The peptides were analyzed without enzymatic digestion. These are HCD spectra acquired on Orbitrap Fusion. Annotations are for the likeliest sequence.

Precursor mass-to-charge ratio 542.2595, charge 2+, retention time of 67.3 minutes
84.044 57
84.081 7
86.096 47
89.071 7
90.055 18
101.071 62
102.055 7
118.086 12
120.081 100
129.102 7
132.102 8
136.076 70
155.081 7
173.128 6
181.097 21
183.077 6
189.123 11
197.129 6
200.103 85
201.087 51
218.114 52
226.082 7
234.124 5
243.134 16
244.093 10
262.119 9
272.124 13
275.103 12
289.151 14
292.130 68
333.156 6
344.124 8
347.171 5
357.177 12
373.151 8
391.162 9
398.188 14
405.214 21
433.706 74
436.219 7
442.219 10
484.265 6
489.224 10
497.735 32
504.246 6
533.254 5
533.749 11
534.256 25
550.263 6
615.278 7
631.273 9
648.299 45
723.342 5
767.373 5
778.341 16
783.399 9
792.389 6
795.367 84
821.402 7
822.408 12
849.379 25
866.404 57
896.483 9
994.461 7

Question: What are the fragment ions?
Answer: 90.055 y1 +A; 218.114 y2 +Q; 289.151 y3 +A; 436.219 y4 +F; 550.263 y5 +N; 792.389 y7 +IE; 292.130 b2 +YQ; 405.214 b3 +I; 534.256 b4 +E; 648.299 b5 +N; 795.367 b6 +F; 866.404 b7 +A; 994.461 b8 +Q; 200.103 y2-18; 201.087 y2-17; 272.124 y3-17; 275.103 b2-17; 631.273 b5-17; 778.341 b6-17; 849.379 b7-17; 767.373 a6; 533.254 p-18^2+; 533.749 p-17^2+; 226.082 internal EN-18; 234.124 internal NF-28; 243.134 internal IE; 244.093 internal EN; 262.119 internal NF; 333.156 internal NFA; 347.171 internal FAQ; 357.177 internal IEN; 373.151 internal ENF-18; 391.162 internal ENF; 504.246 internal IENF; 84.044 imm. E-18; 86.096 imm. L/I; 101.071 imm. Q; 102.055 imm. E; 120.081 imm. F; 136.076 imm. Y

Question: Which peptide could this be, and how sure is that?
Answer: YQIENFAQA, confident

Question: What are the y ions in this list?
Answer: y1, y2, y3, y4, y5 and y7.

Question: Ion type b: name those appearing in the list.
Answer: b2, b3, b4, b5, b6, b7 and b8.

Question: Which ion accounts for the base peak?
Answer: Peak at m/z 120.081, assigned imm. F: the immonium ion of phenylalanine.

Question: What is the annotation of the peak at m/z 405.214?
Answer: m/z 405.214: b3, the first 3 residues (YQI), charge 1+.